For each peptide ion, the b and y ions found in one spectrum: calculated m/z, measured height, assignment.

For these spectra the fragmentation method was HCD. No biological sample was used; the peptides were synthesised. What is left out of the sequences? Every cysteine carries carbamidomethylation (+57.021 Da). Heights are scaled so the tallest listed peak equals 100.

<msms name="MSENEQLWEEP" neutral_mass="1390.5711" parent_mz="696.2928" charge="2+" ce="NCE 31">
<mz>116.071 219.080 245.113 591.208 719.266 832.351 1018.430 1147.472</mz>
<ab>100 2 5 9 11 16 4 7</ab>
<annotation>"y1" "b2" "y2" "b5" "b6" "b7" "b8" "b9"</annotation>
</msms>

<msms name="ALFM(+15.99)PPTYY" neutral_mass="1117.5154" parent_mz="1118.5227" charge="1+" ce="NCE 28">
<mz>182.081 185.128 332.197 345.145 446.192 479.232 543.245 576.285 640.298 673.338 774.385 787.333 934.401 937.449</mz>
<ab>1 1 6 1 1 5 4 2 100 1 2 4 1 5</ab>
<annotation>"y1" "b2" "b3" "y2" "y3" "b4" "y4" "b5" "y5" "b6" "b7" "y6" "y7" "b8"</annotation>
</msms>

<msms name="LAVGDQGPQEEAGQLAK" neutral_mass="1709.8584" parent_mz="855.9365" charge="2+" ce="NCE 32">
<mz>147.113 185.128 218.150 284.197 331.234 341.218 456.245 459.293 516.314 535.777 564.288 584.304 587.351 628.318 641.325 685.831 714.342 716.394 763.876 799.394 845.436 866.437 973.495 995.479 1070.548 1124.522 1127.569 1255.628 1370.655 1380.639 1427.676 1526.745</mz>
<ab>15 65 28 10 22 5 8 6 37 20 6 7 38 6 6 1 4 34 10 2 29 2 7 3 67 3 100 11 11 3 32 6</ab>
<annotation>"y1" "b2" "y2" "b3" "y3" "b4" "b5" "y4" "y5" "y10 2+" "y11 2+" "b6" "y6" "y12 2+" "b7" "y13 2+" "y14 2+" "y7" "y15 2+" "y16 2+" "y8" "b9" "y9" "b10" "y10" "b11" "y11" "y12" "y13" "b14" "y14" "y15"</annotation>
</msms>